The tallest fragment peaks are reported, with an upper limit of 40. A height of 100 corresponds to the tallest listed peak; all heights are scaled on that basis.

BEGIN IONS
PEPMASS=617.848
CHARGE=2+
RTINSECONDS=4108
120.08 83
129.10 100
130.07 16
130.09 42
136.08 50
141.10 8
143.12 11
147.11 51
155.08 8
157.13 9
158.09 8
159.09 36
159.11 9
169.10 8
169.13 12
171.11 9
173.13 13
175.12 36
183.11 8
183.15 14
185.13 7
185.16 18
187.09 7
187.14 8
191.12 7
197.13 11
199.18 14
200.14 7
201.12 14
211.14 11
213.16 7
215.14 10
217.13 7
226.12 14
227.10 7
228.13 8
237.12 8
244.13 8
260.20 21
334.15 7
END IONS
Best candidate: KDGELFWVIK (90%)
Chemical formula: C60H91N13O15
Share of listed intensity explained: 49%
Backbone bonds with an ion: 3 of 9
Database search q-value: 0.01
Assignments:
147.11 y(1)
260.20 y(2)
244.13 b(2)
129.10 y(1)-H2O
130.09 y(1)-NH3
226.12 b(2)-H2O
227.10 b(2)-NH3
120.08 Imm-F
159.09 Imm-W

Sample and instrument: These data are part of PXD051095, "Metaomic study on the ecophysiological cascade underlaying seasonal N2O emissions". Digestion: trypsin. The spectra come from Q Exactive Plus, and fragmentation was by HCD.